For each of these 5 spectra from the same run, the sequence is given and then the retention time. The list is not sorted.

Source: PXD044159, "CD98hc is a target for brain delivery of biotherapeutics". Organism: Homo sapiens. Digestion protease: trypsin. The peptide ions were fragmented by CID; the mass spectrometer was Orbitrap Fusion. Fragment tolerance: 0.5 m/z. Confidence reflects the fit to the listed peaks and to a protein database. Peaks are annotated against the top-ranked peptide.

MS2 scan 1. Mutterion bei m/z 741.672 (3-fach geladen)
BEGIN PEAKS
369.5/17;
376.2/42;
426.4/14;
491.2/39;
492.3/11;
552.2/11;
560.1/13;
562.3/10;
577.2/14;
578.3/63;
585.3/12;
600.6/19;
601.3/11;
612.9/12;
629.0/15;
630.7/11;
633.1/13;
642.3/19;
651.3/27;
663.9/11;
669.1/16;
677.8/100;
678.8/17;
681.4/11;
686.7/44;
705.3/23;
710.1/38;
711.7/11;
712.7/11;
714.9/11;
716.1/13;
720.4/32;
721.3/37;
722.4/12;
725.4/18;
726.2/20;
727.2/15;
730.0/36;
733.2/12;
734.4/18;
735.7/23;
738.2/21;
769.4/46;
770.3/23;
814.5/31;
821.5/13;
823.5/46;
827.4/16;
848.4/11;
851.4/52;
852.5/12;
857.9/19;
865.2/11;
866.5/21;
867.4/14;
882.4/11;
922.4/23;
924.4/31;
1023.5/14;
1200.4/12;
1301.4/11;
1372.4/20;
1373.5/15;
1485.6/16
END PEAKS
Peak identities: 376.2 = y1 | 426.4 = y5++ | 491.2 = y2 | 492.3 = y2 M+1 | 578.3 = y3 | 600.6 = b11++ | 642.3 = b12-H2O++ | 651.3 = b12++ | 677.8 = b13-H2O++ | 686.7 = b13++ | 721.3 = y4-NH3 | 722.4 = y4-NH3 M+1 | 726.2 = b6 | 734.4 = b14-H2O++ | 735.7 = parent-H2O+++ | 738.2 = y4 | 823.5 = b15++ | 827.4 = b7 | 851.4 = y5 | 852.5 = y5 M+1 | 857.9 = b16-H2O++ | 922.4 = y6 | 924.4 = b17++ | 1023.5 = y7 | 1200.4 = b11 | 1301.4 = b12 | 1372.4 = b13 | 1373.5 = b13 M+1 | 1485.6 = b14
Interpretation: HLDAC(+57.02)ETMGNATAIC(+57.02)SDK(+229.16)
Confidence in the match: confident, 99%
tR = 59.3 min

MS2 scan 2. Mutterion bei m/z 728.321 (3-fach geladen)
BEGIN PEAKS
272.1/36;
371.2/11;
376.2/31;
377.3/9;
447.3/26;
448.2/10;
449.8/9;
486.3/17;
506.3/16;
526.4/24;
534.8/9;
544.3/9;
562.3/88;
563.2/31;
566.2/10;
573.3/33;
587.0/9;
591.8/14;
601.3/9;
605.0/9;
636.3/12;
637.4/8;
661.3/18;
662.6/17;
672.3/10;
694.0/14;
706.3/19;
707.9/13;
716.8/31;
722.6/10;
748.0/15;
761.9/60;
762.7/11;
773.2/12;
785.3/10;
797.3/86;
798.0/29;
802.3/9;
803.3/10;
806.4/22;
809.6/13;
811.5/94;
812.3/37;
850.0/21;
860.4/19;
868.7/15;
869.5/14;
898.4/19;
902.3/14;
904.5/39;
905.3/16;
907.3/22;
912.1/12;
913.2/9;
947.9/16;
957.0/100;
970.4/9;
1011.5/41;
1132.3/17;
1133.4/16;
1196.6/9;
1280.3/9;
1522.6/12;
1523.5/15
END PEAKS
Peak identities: 376.2 = y1 | 377.3 = y1 M+1 | 447.3 = y2 | 448.2 = y2 M+1 | 526.4 = y8++ | 544.3 = y3-H2O | 562.3 = y3 | 563.2 = y3 M+1 | 566.2 = b4 | 636.3 = y10++ | 661.3 = y4 | 694.0 = y11++ | 722.6 = parent-H2O+++ | 761.9 = b13++ | 797.3 = b6 | 802.3 = b14-H2O++ | 809.6 = y13++ | 811.5 = b14++ | 868.7 = b15++ | 904.5 = y7 or b16++ | 912.1 = b7 | 1132.3 = b9 | 1196.6 = y9-H2O | 1522.6 = b13
Interpretation: YC(+57.02)ELC(+57.02)ADGYFGDAVDAK(+229.16)
Confidence in the match: probable, 90%
tR = 110.5 min

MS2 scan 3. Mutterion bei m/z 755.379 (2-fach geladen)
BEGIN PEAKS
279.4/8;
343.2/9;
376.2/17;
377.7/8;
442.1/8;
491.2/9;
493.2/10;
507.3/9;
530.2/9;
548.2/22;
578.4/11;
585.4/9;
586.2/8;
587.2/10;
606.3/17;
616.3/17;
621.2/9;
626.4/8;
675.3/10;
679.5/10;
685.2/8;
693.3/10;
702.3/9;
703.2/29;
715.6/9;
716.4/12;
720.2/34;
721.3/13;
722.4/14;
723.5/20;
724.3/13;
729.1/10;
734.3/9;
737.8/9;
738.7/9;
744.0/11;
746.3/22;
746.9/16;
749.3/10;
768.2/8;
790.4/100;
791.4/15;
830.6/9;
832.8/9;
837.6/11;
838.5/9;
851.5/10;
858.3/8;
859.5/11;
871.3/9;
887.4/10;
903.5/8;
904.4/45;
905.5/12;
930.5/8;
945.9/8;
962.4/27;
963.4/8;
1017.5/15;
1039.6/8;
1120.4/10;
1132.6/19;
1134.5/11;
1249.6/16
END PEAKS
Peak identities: 376.2 = y1 | 491.2 = y2 | 493.2 = b4 | 578.4 = y3 | 606.3 = b5 | 616.3 = y9++ | 693.3 = y4 | 702.3 = b6-H2O | 720.2 = b6 | 721.3 = b6 M+1 | 746.3 = parent-H2O++ | 790.4 = y5 | 791.4 = y5 M+1 | 887.4 = y6-NH3 | 904.4 = y6 | 905.5 = y6 M+1 | 1017.5 = y7 | 1132.6 = y8 | 1134.5 = b10
Interpretation: MFVDLNPDSDK(+229.16)
Confidence in the match: confident, 99%
tR = 97.9 min

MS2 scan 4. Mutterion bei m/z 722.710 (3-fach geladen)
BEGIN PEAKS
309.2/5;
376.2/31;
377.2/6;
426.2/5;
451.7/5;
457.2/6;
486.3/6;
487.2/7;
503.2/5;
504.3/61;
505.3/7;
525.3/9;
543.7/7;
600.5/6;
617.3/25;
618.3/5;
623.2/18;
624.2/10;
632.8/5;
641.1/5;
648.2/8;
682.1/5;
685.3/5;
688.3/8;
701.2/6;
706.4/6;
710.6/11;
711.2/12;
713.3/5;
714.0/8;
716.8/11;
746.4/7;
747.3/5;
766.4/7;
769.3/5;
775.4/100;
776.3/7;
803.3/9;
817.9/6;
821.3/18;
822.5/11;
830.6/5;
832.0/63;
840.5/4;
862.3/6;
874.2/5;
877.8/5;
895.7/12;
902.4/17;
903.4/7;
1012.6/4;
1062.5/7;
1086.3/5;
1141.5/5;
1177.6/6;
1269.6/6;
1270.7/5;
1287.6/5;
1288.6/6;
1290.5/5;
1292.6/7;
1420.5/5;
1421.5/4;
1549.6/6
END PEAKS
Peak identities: 309.2 = y3++ | 376.2 = y1 | 377.2 = y1 M+1 | 426.2 = b2 | 487.2 = y2-NH3 | 504.3 = y2 | 505.3 = y2 M+1 | 525.3 = b3 | 617.3 = y3 | 618.3 = y3 M+1 | 632.8 = y8++ | 688.3 = b4 | 711.2 = b10++ | 716.8 = parent-H2O+++ | 746.4 = y4 | 775.4 = b11++ | 803.3 = b5 | 821.3 = y11++ | 832.0 = b12++ | 895.7 = b13++ | 902.4 = b6 | 903.4 = b6 M+1 | 1062.5 = b7 | 1177.6 = b8 | 1292.6 = b9 | 1420.5 = b10 | 1421.5 = b10 M+1 | 1549.6 = b11
Interpretation: (+229.16)-PVVYDVC(+57.02)DDQEIQK(+229.16)
Confidence in the match: confident, 99%
tR = 102.4 min

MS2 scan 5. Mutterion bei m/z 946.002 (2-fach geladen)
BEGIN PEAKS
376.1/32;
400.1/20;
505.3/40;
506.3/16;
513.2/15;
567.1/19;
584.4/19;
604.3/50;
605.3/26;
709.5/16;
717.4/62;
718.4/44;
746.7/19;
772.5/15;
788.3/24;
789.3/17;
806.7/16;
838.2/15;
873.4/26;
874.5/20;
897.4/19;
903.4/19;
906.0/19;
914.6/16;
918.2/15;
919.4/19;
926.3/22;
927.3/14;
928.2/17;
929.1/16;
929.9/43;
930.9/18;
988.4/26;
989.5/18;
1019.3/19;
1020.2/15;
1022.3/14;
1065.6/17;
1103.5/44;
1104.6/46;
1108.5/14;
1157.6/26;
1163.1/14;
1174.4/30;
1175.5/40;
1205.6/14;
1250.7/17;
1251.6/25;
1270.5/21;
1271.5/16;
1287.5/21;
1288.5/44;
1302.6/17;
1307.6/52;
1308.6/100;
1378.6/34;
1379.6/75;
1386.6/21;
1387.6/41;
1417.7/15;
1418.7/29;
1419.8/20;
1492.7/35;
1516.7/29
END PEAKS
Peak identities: 376.1 = y1 | 400.1 = b4 | 505.3 = y2 | 506.3 = y2 M+1 | 513.2 = b5 | 567.1 = b6-NH3 | 584.4 = b6 | 604.3 = y3 | 605.3 = y3 M+1 | 717.4 = y4 | 788.3 = b8 | 873.4 = y6 | 903.4 = b9 | 988.4 = y7 | 989.5 = y7 M+1 | 1103.5 = y8 | 1174.4 = b12 | 1250.7 = y9 | 1270.5 = b13-NH3 | 1271.5 = b13-NH3 M+1 | 1287.5 = b13 | 1307.6 = y10 | 1378.6 = y11 | 1386.6 = b14
Interpretation: NADVIAGFDDGVIVEK(+229.16)
Confidence in the match: confident, 99%
tR = 133.4 min